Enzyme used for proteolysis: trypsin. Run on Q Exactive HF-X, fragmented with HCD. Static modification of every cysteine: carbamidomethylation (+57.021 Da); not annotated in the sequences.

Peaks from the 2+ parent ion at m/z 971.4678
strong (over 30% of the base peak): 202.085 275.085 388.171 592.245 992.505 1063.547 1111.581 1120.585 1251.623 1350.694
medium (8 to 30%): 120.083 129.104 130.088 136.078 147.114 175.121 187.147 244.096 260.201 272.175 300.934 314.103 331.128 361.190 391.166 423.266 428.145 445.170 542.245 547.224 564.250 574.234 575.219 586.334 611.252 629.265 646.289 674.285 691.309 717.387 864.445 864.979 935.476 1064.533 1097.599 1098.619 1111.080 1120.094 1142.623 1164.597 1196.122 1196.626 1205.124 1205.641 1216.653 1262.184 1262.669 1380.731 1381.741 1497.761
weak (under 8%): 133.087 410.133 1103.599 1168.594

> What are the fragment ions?
y1 = 147.114, y2 = 260.201, y3 = 423.266, y4 = 586.334, y6 = 864.445, y7 = 935.476, y8 = 992.505, y9 = 1063.547, y10 = 1164.597, y11 = 1251.623, y12 = 1350.694, y13 = 1497.761, b2 = 202.085, b3 = 331.128, b4 = 445.170, b5 = 592.245, b6 = 691.309, y1-18 = 129.104, y1-17 = 130.088, b3-17 = 314.103, b4-17 = 428.145, b5-18 = 574.234, b5-17 = 575.219, b6-17 = 674.285, a5 = 564.250, internal NE = 244.096, internal NFV = 361.190, internal ENF = 391.166, immonium F = 120.083, immonium Y = 136.078

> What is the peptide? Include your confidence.
SNENFVSTAGAFMYYIK
ID confidence: 99%
Other candidates: none

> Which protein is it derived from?
Peptide ABC transporter substrate-binding protein (BTBSAS_40076, A0A1D2L3X5, Brochothrix thermosphacta), residues 287 to 303.

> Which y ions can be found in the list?
y1, y2, y3, y4, y6, y7, y8, y9, y10, y11, y12 and y13.